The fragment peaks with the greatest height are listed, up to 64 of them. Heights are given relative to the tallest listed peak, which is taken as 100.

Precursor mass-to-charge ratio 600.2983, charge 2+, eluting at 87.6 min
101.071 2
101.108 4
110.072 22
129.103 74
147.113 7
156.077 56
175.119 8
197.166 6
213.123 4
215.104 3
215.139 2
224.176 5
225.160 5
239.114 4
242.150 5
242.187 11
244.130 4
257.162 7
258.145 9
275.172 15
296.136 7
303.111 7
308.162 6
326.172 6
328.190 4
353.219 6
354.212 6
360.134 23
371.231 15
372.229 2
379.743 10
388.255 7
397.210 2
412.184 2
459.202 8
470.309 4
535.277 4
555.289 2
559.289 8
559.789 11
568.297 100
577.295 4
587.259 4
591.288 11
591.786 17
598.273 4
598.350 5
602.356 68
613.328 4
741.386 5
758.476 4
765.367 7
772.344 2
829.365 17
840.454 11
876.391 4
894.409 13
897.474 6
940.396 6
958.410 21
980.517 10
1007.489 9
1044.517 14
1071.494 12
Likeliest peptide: KLEGGQQVGM[Oxidation]H
ID confidence: confident, 99%
Elemental formula: C49H82N16O17S
Theoretical neutral mass: 1198.5765 Da
Mass error: +4.7 ppm
Explained intensity: 59%
Bond coverage: 9 of 10
Protein match: Serine/threonine-protein kinase Nek9 (NEK9, Q8TD19)
Position in protein: 933-943
Protein's organism: Homo sapiens
Measured neutral mass: 1198.582 Da
Order not shown by the fragments: G5-Q6
Annotated peaks:
101.071 2 imm. Q
101.108 4 a_1
110.072 22 imm. H
129.103 74 unassigned
147.113 7 unassigned
156.077 56 y_1
175.119 8 unassigned
197.166 6 unassigned
213.123 4 unassigned
215.104 3 unassigned
215.139 2 unassigned
224.176 5 b_2-H2O
225.160 5 b_2-NH3
239.114 4 y_2-CH4SO
242.150 5 unassigned
242.187 11 b_2
244.130 4 unassigned
257.162 7 unassigned
258.145 9 unassigned
275.172 15 unassigned
296.136 7 y_3-CH4SO
303.111 7 y_2
308.162 6 unassigned
326.172 6 unassigned
328.190 4 unassigned
353.219 6 b_3-H2O
354.212 6 unassigned
360.134 23 y_3
371.231 15 b_3
372.229 2 unassigned
379.743 10 unassigned
388.255 7 unassigned
397.210 2 unassigned
412.184 2 unassigned
459.202 8 y_4
470.309 4 unassigned
535.277 4 unassigned
555.289 2 unassigned
559.289 8 unassigned
559.789 11 unassigned
568.297 100 precursor-CH4SO²⁺
577.295 4 unassigned
587.259 4 y_5
591.288 11 precursor-H2O²⁺
591.786 17 precursor-NH3²⁺
598.273 4 unassigned
598.350 5 unassigned
602.356 68 unassigned
613.328 4 b_6
741.386 5 b_7
758.476 4 unassigned
765.367 7 y_8-CH4SO
772.344 2 y_7
829.365 17 y_8
840.454 11 b_8
876.391 4 unassigned
894.409 13 y_9-CH4SO
897.474 6 b_9
940.396 6 y_9-H2O
958.410 21 y_9
980.517 10 b_10-CH4SO
1007.489 9 y_10-CH4SO
1044.517 14 b_10
1071.494 12 y_10

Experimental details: Sampled organism(s): Homo sapiens. Sample conditions: extract: multidrug inhibitor bead kinase enrichment; method: 2 m monolithic silica-C18 column, Q Exactive. Spectra were acquired by HCD fragmentation.